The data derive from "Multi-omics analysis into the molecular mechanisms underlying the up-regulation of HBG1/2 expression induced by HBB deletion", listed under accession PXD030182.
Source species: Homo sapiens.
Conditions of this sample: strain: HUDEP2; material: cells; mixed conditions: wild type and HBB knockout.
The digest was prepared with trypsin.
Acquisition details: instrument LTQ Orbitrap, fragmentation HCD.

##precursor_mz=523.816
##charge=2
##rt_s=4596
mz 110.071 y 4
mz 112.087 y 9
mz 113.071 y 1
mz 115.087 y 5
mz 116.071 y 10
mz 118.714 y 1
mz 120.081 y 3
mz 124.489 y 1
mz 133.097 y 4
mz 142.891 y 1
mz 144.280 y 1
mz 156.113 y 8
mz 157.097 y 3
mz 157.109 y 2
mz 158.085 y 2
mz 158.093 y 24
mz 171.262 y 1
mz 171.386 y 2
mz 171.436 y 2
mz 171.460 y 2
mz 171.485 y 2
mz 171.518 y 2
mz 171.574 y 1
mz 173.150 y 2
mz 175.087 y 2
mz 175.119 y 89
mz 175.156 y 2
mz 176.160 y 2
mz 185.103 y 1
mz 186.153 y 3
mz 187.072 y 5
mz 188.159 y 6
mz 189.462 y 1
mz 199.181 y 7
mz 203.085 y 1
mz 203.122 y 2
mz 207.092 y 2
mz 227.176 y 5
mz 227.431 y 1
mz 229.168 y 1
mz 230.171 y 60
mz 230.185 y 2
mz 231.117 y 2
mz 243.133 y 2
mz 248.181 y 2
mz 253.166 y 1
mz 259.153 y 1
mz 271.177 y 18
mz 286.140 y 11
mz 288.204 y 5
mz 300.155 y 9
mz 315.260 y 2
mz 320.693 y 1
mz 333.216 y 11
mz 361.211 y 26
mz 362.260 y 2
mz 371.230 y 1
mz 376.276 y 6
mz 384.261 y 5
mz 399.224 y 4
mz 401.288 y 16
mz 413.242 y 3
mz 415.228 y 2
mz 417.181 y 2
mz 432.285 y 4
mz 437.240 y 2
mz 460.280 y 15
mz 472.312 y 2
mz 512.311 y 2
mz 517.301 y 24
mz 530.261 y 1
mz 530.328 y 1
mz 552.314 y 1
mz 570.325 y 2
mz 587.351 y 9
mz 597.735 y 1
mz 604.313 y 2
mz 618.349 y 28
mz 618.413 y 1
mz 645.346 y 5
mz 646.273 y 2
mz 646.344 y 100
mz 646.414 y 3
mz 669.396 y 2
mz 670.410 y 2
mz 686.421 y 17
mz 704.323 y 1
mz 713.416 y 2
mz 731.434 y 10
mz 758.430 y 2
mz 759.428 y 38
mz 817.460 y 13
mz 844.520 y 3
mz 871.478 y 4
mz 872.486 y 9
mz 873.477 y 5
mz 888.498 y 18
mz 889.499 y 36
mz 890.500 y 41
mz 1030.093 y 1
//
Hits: {"[TMT6plex]-MVGELLR": "99%"}
Modifications: a TMT 6/10/11-plex tag on the N-terminus; Calculated monoisotopic mass: 1045.6157 Da; Bond coverage: 6 of 6; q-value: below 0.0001; Organism: Homo sapiens; Observed mass: 1045.617 Da
Peaks accounted for: imm(R-17) (112.087); int VG (157.097); y1-18 (157.109); y1-17 (158.093); y1 (175.119); int GE (187.072); int LL-28 (199.181); int LL (227.176); cleaved tag (230.171); int EL (243.133); y2-17 (271.177); int VGE (286.140); y2 (288.204); int GEL (300.155); a1 (333.216); b1 (361.211); y3-17 (384.261); int VGEL (399.224); y3 (401.288); int GELL (413.242); a2 (432.285); b2 (460.280); b3 (517.301); y4 (530.328); y5-17 (570.325); y5 (587.351); a4 (618.349); b4 (646.344); y6-17 (669.396); y6 (686.421); a5 (731.434); b5 (759.428)